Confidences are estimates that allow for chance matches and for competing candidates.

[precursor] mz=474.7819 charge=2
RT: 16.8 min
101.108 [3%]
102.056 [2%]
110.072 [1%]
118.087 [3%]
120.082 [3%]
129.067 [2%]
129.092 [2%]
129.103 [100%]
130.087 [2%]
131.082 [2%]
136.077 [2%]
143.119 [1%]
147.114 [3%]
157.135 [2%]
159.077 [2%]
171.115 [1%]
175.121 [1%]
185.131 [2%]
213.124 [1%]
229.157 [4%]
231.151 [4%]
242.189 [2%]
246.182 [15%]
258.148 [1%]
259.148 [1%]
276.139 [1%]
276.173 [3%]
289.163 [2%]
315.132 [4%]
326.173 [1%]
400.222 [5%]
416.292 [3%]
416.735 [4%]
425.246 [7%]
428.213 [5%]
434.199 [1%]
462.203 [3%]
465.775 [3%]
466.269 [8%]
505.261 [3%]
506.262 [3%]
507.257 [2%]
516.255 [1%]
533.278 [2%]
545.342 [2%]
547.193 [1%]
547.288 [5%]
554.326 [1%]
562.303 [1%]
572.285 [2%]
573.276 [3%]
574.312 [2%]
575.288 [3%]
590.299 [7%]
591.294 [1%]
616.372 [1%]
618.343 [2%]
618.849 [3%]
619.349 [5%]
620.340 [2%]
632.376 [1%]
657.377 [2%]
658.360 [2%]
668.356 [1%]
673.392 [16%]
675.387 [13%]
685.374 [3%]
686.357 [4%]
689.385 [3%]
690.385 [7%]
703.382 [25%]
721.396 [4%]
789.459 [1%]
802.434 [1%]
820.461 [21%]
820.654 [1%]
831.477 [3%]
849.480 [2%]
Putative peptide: KFADALGVK
Confidence: 80%
Other possibilities: KFADAGLVK (15%)
Two adjacent residues could be the other way round.
Fragment ions, assuming the first:
mz,ion
147.114,y1
246.182,y2
416.292,y4
673.392,y7
820.461,y8
276.173,b2
533.278,b5
703.382,b7
129.103,y1-H2O
130.087,y1-NH3
229.157,y2-NH3
259.148,b2-NH3
516.255,b5-NH3
685.374,b7-H2O
686.357,b7-NH3
101.108,a1
675.387,a7
465.775,precursor-H2O++
466.269,precursor-NH3++
120.082,Imm-F

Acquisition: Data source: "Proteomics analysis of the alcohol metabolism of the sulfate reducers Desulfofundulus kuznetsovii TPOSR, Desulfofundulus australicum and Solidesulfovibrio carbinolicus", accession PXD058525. Enzyme: trypsin. Fragmentation by HCD; spectra measured on Orbitrap Exploris 480.